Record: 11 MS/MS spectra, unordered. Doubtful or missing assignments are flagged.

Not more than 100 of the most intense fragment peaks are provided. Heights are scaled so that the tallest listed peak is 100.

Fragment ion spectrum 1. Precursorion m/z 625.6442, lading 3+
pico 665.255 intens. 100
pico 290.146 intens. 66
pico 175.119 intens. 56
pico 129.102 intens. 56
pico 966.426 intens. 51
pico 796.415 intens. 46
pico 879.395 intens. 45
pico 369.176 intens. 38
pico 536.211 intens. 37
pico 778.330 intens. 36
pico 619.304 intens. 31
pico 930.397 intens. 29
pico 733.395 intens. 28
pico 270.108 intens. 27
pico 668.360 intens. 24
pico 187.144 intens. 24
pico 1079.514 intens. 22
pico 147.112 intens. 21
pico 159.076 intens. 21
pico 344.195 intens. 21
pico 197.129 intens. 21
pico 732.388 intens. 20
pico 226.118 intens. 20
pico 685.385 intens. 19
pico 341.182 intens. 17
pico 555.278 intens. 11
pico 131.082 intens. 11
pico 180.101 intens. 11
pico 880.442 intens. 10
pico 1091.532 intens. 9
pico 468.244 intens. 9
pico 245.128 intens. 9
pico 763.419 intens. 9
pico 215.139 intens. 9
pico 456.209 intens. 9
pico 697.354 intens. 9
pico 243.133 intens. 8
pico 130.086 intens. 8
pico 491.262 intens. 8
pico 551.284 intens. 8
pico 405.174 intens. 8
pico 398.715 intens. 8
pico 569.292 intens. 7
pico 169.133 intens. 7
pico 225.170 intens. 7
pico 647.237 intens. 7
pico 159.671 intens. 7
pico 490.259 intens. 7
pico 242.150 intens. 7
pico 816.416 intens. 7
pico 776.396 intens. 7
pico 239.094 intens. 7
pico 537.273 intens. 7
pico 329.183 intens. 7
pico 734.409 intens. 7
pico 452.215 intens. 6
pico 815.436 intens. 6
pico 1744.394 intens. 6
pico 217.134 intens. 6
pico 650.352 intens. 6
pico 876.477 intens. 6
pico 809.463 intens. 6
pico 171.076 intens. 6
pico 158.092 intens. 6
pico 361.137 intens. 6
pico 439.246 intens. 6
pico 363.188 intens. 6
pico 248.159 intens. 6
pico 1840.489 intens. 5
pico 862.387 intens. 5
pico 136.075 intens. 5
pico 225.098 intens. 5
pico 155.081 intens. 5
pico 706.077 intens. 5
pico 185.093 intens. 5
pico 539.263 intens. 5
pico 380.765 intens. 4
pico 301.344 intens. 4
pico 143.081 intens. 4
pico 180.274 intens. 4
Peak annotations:
175.12 → y1
290.15 → y2
405.17 → y3
536.21 → y4
665.26 → y5
778.33 → y6
879.40 → y7
966.43 → y8
1079.51 → y9
197.13 → b2
369.18 → b4
468.24 → b5
555.28 → b6
668.36 → b7
796.42 → b8
158.09 → y1-NH3
647.24 → y5-H2O
537.27 → b6-H2O
650.35 → b7-H2O
169.13 → a2
341.18 → a4
155.08 → int(PG)
187.14 → int(TL-CO)
215.14 → int(TL)
242.15 → int(LQ)
243.13 → int(LE)
270.11 → int(PGD)
329.18 → int(SLQ)
456.21 → int(PGDVS)
569.29 → int(PGDVSL)
Match: VPGDVSLQLSTLEMDDR - 99%
Protein: V-set and immunoglobulin domain-containing protein 4 (VSIG4, Q9Y279)

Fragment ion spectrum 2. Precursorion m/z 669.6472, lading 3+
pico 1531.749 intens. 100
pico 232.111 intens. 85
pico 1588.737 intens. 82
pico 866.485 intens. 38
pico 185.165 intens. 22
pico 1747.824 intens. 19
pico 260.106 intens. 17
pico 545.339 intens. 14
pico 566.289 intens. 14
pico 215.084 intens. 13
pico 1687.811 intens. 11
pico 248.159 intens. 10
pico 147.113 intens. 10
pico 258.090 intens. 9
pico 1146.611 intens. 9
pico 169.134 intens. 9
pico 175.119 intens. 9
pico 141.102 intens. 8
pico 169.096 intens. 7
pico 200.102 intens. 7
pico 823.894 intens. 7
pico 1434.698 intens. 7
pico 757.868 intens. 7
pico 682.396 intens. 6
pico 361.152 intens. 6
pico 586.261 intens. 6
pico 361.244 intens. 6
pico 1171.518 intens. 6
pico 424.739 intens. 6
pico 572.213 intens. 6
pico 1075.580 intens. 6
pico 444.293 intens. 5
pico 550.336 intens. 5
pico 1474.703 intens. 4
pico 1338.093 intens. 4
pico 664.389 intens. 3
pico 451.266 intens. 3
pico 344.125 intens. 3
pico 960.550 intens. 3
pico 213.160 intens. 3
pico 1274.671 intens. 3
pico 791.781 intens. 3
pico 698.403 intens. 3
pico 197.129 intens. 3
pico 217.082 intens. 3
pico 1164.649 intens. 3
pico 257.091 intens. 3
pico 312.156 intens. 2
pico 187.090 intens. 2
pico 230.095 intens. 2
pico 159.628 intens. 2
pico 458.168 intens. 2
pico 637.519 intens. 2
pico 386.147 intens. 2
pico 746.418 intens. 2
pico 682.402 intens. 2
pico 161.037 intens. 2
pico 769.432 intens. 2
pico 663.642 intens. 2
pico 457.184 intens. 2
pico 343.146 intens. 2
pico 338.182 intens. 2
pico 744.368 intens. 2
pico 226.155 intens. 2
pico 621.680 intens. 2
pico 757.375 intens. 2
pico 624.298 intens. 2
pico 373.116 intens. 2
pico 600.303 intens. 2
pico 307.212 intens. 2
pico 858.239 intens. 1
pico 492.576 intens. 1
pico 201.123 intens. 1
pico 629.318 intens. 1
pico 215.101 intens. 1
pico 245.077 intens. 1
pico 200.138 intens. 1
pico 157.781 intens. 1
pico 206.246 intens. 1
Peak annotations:
147.11 → y1
248.16 → y2
361.24 → y3
746.42 → y6
960.55 → y8
1075.58 → y9
1146.61 → y10
1274.67 → y11
1434.70 → y12
1531.75 → y13
823.89 → y14(2+)
1747.82 → y15
260.11 → b2
361.15 → b3
629.32 → y11-NH3(2+)
757.38 → y13-H2O(2+)
757.87 → y13-NH3(2+)
343.15 → b3-H2O
458.17 → b4-H2O
232.11 → a2
663.64 → precursor-H2O(3+)
200.10 → int(QA)
201.12 → int(VT)
217.08 → int(TD)
230.10 → int(PC[+57.0215]-CO)
258.09 → int(PC[+57.0215])
373.12 → int(DPC[+57.0215])
386.15 → int(PC[+57.0215]Q)
457.18 → int(PC[+57.0215]QA)
572.21 → int(PC[+57.0215]QAD)
Match: C[+57.0215]VTDPC[+57.0215]QADTIRNDITK - 99%
Protein: Protein kinase C-binding protein NELL2 (NELL2, Q99435)

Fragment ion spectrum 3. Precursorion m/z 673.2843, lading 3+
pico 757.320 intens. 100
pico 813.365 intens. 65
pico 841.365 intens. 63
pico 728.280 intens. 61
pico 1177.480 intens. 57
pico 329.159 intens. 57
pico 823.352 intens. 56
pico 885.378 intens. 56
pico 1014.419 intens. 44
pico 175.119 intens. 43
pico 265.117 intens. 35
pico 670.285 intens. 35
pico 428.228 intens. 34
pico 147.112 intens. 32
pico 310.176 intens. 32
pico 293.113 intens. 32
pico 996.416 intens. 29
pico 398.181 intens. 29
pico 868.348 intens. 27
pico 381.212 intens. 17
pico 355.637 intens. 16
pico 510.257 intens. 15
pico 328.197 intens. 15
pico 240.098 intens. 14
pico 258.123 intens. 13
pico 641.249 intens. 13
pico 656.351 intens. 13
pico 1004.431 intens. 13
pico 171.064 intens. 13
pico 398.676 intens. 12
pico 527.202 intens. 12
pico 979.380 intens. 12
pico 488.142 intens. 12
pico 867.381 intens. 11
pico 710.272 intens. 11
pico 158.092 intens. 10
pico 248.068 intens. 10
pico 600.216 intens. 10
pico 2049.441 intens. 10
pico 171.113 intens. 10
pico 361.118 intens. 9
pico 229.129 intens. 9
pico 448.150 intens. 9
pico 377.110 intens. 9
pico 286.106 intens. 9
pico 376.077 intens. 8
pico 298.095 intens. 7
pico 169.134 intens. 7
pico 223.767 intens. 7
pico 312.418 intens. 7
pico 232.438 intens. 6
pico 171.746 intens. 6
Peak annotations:
147.11 → y1
310.18 → y2
381.21 → y3
510.26 → y4
670.29 → y5
757.32 → y6
885.38 → y7
1014.42 → y8
1177.48 → y9
527.20 → b5
641.25 → b6
728.28 → b7
841.37 → b8
1004.43 → b9
867.38 → y7-H2O
868.35 → y7-NH3
996.42 → y8-H2O
710.27 → b7-H2O
355.64 → b7-H2O(2+)
823.35 → b8-H2O
813.37 → a8
265.12 → int(YE-CO)
293.11 → int(YE)
298.10 → int(C[+57.0215]H)
361.12 → int(C[+57.0215]EA)
377.11 → int(SC[+57.0215]E)
448.15 → int(SC[+57.0215]EA)
Match: GATC[+57.0215]HNSIYEQSC[+57.0215]EAYK - 99%
Protein: Contactin-associated protein-like 4 (CNTNAP4, Q9C0A0)

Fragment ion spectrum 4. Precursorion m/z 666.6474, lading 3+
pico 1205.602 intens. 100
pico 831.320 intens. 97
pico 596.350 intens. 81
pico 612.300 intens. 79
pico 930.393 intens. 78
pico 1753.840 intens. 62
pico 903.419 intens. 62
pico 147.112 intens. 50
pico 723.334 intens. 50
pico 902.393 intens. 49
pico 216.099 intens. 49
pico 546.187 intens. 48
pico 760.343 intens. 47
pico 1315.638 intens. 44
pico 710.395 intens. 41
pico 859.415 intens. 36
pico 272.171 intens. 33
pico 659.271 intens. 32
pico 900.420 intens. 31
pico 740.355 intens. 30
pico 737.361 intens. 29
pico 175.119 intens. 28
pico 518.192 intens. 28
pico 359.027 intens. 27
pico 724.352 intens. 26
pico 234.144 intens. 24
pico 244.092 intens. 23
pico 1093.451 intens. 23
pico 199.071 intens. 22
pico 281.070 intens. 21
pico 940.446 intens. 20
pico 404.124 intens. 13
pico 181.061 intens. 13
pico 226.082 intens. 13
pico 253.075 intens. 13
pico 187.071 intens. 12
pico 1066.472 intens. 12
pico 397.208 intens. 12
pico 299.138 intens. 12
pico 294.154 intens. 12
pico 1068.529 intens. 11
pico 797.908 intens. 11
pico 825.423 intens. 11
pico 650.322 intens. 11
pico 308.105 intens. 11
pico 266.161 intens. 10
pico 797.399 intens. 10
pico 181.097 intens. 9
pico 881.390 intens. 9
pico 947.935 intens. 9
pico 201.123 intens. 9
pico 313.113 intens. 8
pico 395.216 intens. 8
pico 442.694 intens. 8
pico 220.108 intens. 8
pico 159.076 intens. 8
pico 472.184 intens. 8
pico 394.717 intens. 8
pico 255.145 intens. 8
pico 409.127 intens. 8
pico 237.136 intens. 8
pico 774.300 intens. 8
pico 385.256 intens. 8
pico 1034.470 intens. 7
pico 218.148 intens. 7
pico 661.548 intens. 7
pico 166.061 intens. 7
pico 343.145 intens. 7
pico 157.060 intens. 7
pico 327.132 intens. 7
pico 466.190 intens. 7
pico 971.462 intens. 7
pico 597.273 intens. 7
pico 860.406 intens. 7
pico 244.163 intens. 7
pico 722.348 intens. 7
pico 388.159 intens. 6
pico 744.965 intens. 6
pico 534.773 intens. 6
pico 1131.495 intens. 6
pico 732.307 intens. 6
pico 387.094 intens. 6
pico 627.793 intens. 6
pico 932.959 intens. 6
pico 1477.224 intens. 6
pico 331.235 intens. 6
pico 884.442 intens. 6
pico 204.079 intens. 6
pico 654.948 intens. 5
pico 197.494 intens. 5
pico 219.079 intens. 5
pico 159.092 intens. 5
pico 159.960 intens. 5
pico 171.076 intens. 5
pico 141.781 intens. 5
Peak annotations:
175.12 → y1
597.27 → y5
299.14 → y5(2+)
971.46 → y9
1315.64 → y12
722.35 → y13(2+)
216.10 → b2
627.79 → b12(2+)
737.36 → y7-CH4SO
199.07 → b2-NH3
1066.47 → b10-H2O
903.42 → b17-H2O(2+)
Match: SQTHTQRGMGLGFTSSM[+15.9949]R - 70%

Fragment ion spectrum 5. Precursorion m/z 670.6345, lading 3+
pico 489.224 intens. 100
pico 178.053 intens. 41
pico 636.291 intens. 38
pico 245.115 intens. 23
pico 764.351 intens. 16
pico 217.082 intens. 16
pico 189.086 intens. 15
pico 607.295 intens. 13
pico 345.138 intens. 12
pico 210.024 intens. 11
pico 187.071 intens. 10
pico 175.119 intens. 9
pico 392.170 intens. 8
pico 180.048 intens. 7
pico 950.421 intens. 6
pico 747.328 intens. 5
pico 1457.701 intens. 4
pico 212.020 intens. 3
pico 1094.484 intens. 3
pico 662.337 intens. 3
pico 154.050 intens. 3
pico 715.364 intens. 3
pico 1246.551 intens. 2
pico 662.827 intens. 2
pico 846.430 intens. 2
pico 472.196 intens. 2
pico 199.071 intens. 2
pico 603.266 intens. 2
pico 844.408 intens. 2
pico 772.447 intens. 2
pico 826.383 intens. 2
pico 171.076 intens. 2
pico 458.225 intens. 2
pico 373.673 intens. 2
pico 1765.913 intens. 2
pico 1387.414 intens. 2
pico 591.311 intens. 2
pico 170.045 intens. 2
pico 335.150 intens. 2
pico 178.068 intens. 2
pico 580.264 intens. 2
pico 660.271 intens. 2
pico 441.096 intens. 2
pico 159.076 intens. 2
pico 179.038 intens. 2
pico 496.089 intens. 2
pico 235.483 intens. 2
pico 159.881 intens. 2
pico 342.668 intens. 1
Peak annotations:
175.12 → y1
335.15 → y2
392.17 → y3
489.22 → y4
245.12 → y4(2+)
636.29 → y5
764.35 → y6
950.42 → y8
217.08 → b2
345.14 → b3
458.23 → b4
715.36 → b6
844.41 → b7
1246.55 → b11
472.20 → y4-NH3
747.33 → y6-NH3
199.07 → b2-H2O
189.09 → a2
159.08 → int(EG-CO)
187.07 → int(EG)
Match: SEQLKEESEGEQFPGC[+57.0215]R - 99%
Protein: Spondin-1 (SPON1, Q9HCB6)

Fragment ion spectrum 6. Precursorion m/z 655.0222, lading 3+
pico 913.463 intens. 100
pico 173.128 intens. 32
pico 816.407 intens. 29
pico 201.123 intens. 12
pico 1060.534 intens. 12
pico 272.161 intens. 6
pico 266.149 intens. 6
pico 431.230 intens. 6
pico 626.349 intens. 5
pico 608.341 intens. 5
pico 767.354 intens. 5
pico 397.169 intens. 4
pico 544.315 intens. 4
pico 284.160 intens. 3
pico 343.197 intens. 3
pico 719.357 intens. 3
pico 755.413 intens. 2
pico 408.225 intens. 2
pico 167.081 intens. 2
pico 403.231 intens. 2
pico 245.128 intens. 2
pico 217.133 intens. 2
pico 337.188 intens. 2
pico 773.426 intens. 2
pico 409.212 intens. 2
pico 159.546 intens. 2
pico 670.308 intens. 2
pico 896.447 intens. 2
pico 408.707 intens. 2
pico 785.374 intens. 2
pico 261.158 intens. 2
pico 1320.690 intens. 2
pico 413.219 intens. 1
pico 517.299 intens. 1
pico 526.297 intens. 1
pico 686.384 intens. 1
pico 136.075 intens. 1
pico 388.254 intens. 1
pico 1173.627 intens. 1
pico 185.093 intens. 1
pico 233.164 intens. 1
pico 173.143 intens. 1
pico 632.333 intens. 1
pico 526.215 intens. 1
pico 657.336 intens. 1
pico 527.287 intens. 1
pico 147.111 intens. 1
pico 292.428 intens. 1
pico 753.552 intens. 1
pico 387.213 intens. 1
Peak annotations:
147.11 → y1
261.16 → y2
408.23 → y3
608.34 → y5
913.46 → b8
896.45 → b8-NH3
266.15 → int(VPS-H2O)
284.16 → int(VPS)
Match: ELVSC[+57.0215]KVPSELISLFNK - 90%
Protein: Armadillo repeat-containing X-linked protein 1 (ARMCX1, Q9P291)

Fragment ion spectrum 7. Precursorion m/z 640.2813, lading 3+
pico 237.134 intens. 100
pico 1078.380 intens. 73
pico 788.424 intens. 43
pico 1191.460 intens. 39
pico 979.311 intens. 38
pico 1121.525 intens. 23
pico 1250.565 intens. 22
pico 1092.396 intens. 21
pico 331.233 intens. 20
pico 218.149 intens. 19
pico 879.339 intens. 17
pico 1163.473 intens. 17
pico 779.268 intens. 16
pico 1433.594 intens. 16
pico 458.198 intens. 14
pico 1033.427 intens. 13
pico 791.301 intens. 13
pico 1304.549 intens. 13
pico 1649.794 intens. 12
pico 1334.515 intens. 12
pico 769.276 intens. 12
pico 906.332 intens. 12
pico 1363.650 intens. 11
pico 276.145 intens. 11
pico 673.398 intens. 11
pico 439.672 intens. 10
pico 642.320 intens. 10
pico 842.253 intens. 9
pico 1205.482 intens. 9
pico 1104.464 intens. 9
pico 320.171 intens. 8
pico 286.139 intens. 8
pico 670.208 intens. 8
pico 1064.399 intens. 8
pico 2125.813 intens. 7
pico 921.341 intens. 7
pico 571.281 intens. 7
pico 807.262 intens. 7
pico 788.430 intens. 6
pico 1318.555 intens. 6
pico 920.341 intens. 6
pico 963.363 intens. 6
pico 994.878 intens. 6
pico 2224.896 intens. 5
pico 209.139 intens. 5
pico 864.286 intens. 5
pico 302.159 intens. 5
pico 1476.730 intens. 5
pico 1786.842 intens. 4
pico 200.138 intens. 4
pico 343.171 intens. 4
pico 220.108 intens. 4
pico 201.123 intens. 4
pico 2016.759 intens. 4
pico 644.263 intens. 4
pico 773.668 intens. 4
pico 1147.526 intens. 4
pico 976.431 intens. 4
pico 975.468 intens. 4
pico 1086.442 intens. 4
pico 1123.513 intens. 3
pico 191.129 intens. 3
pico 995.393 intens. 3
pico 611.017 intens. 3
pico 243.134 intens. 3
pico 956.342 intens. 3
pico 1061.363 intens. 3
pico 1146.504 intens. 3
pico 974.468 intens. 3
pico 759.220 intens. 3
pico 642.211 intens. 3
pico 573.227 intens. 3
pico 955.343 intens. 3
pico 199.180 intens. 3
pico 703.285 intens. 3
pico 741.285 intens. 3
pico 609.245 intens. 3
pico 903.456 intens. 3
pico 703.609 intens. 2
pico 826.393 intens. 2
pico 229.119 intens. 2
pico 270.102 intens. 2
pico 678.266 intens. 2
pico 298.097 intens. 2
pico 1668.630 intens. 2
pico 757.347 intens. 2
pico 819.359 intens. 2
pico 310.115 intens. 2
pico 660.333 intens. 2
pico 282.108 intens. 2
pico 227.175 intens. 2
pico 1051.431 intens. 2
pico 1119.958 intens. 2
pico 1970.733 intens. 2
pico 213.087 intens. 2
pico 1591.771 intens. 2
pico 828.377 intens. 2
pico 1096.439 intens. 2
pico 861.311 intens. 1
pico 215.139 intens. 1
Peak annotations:
1104.46 → y9
1191.46 → y10
243.13 → b2
1086.44 → y9-H2O
1304.55 → b12-NH3
215.14 → a2
Match: EIDVDRSGTM[+15.9949]NSYEMR - 50%; IPC[+57.0215]HC[+57.0215]GAVNC[+57.0215]RKWM[+15.9949]N - 10%

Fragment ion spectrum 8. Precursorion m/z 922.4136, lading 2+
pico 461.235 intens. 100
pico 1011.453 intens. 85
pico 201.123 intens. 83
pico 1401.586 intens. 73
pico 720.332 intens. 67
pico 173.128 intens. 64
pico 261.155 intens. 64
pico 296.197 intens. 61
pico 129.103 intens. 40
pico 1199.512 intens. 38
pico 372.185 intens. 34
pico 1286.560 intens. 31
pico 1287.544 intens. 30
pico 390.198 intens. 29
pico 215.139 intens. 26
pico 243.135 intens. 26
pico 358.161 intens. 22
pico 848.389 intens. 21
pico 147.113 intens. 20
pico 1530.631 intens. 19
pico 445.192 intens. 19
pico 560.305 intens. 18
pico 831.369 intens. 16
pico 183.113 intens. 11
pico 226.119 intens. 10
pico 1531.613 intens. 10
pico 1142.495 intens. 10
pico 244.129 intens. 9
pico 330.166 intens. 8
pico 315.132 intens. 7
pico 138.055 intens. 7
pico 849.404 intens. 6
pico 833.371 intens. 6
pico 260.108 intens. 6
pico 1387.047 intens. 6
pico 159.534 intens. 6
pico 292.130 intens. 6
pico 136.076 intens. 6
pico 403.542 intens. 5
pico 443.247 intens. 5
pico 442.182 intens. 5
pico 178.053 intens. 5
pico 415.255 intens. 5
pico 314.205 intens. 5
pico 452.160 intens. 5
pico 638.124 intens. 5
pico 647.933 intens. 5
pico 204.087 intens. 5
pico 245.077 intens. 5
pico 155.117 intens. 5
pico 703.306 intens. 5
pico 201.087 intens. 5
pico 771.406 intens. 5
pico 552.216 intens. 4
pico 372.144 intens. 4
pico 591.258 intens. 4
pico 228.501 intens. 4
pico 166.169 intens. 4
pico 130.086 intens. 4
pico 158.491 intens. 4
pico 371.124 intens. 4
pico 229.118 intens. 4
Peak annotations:
147.11 → y1
261.16 → y2
390.20 → y3
461.24 → y4
560.31 → y5
720.33 → y6
848.39 → y7
1011.45 → y8
1142.50 → y9
1199.51 → y10
1286.56 → y11
1401.59 → y12
1530.63 → y13
201.12 → b2
314.21 → b3
443.25 → b4
833.37 → b8
129.10 → y1-H2O
130.09 → y1-NH3
244.13 → y2-NH3
372.19 → y3-H2O
703.31 → y6-NH3
831.37 → y7-NH3
591.26 → y10-H2O(2+)
183.11 → b2-H2O
296.20 → b3-H2O
173.13 → a2
415.26 → a4
201.09 → int(AE)
215.14 → int(LE-CO)
243.14 → int(LE)
245.08 → int(ED)
260.11 → int(C[+57.0215]V)
292.13 → int(YQ)
330.17 → int(SLE)
358.16 → int(LED)
445.19 → int(SLED)
452.16 → int(YQC[+57.0215])
136.08 → imm. Y
Match: LSLEDSGMYQC[+57.0215]VAENK - 99%
Protein: Contactin-2 (CNTN2, Q02246)

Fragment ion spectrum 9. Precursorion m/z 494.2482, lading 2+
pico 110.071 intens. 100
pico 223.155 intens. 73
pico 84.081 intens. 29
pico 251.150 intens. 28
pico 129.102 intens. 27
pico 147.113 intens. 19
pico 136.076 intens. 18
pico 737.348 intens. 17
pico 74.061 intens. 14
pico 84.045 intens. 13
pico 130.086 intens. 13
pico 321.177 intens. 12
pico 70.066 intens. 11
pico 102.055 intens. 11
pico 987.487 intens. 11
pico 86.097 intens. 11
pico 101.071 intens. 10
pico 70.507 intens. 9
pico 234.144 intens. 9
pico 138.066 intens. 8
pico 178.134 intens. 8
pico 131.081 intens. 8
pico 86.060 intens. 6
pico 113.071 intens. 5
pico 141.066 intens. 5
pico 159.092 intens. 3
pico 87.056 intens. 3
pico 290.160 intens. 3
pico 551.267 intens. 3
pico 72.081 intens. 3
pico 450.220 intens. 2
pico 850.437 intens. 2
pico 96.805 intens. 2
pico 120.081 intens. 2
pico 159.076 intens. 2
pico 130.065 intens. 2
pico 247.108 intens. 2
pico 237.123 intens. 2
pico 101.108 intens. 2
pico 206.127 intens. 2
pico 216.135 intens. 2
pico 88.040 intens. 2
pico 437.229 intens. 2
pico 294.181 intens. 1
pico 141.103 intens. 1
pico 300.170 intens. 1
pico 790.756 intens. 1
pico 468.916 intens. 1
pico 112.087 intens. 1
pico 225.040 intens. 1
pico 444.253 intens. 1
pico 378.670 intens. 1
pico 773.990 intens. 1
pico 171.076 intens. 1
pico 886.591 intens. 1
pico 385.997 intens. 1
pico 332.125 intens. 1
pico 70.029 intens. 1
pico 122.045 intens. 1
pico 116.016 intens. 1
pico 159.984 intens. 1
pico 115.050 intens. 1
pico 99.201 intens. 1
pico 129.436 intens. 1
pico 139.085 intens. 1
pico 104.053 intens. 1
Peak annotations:
147.11 → y1
234.14 → y2
321.18 → y3
450.22 → y4
551.27 → y5
737.35 → y6
850.44 → y7
251.15 → b2
437.23 → b3
129.10 → y1-H2O
130.09 → y1-NH3
216.14 → y2-H2O
223.16 → a2
987.49 → precursor
300.17 → int(IW)
74.06 → imm. T
84.05 → imm. E-H2O
84.08 → imm. K-NH3
86.10 → imm. L/I
101.11 → imm. K
102.06 → imm. E
110.07 → imm. H
159.09 → imm. W
Match: HIWTESSK - 99%
Protein: Neurexophilin-1 (NXPH1, P58417)

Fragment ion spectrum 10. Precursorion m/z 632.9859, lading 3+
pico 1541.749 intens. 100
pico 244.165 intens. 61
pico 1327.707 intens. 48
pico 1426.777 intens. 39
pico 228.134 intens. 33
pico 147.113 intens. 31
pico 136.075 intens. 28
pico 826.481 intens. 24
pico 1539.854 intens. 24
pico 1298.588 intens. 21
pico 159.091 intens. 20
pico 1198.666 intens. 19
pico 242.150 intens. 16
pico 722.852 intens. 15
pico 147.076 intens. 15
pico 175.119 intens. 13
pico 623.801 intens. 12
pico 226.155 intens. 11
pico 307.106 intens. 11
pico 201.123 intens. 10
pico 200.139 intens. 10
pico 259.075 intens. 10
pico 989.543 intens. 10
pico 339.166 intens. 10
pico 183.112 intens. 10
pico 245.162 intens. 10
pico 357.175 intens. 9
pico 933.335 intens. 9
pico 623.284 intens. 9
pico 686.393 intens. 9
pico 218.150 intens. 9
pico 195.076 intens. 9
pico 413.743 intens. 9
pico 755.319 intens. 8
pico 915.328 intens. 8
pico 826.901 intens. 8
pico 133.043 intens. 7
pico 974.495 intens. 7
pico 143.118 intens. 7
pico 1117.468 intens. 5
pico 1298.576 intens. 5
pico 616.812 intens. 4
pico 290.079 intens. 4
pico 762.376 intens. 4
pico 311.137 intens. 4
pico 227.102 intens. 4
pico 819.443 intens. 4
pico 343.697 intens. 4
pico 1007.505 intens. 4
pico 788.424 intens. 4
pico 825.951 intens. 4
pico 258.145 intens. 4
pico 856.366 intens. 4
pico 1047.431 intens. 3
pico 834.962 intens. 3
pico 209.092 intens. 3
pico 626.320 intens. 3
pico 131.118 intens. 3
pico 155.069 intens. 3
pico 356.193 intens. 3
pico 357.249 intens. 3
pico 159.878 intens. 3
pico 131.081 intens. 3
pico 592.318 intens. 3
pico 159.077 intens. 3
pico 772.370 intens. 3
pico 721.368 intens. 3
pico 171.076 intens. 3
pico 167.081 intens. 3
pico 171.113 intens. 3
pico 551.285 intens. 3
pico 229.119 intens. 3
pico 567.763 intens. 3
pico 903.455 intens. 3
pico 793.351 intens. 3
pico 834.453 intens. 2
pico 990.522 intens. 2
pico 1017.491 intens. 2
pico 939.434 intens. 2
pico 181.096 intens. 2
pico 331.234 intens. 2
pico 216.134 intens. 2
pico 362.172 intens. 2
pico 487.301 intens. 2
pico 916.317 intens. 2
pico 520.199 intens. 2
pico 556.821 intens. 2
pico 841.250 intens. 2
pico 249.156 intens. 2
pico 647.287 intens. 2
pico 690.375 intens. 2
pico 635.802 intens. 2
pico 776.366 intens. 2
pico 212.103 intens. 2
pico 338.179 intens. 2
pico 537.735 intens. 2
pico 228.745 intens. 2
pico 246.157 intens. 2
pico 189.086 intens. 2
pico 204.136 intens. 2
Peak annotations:
147.11 → y1
244.17 → y2
357.25 → y3
686.39 → y6
343.70 → y6(2+)
1017.49 → y9
616.81 → y11(2+)
722.85 → y13(2+)
1541.75 → y14
228.13 → b3
356.19 → b4
226.16 → y2-H2O
762.38 → y14-H2O(2+)
826.90 → y15-NH3(2+)
338.18 → b4-H2O
339.17 → b4-NH3
200.14 → a3
Match: GGLQPPDSKDDTPMTLPK - 99%
Protein: Amyloid beta precursor like protein 1 (APLP1, P51693)

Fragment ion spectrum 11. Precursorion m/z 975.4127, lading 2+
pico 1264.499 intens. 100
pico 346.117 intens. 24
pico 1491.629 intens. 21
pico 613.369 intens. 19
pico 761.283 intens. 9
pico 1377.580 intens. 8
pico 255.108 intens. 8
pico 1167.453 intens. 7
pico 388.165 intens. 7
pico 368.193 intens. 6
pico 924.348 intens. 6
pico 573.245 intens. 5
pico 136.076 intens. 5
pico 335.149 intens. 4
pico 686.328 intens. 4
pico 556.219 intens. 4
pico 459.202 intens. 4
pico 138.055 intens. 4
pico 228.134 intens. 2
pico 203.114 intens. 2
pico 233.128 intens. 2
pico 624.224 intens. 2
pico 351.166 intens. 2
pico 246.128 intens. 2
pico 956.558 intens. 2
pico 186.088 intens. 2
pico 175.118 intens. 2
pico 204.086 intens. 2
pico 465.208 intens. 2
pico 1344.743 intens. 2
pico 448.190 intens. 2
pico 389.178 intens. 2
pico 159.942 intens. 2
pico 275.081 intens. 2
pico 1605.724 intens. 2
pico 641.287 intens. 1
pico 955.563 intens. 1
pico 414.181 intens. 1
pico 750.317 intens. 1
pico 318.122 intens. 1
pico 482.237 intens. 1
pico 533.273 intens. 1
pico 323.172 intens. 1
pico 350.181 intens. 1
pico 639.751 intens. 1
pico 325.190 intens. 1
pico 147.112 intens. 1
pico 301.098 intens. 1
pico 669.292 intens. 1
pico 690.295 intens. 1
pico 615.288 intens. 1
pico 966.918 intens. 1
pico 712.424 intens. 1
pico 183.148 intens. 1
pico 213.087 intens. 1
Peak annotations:
175.12 → y1
335.15 → y2
624.22 → y4
761.28 → y5
924.35 → y6
1167.45 → y8
1264.50 → y9
1377.58 → y10
1491.63 → y11
186.09 → b2
346.12 → b3
459.20 → b4
573.25 → b5
686.33 → b6
556.22 → b5-NH3
318.12 → a3
228.13 → int(IN)
275.08 → int(NC[+57.0215])
325.19 → int(NLP)
388.17 → int(NC[+57.0215]I)
641.29 → int(PGWYH)
136.08 → imm. Y
Match: ANC[+57.0215]INLPGWYHC[+57.0215]EC[+57.0215]R - 99%
Protein: Protein kinase C-binding protein NELL2 (NELL2, Q99435)

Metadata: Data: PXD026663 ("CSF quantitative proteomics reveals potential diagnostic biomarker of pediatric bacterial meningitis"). The biological material was derived from Homo sapiens. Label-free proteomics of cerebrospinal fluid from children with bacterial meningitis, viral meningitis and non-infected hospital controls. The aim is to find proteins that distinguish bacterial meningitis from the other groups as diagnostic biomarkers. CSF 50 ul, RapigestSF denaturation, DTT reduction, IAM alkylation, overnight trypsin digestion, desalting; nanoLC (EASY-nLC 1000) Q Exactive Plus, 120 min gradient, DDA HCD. Digestion enzyme: trypsin. Charge deconvolution was applied to those fragments whose charge was readable.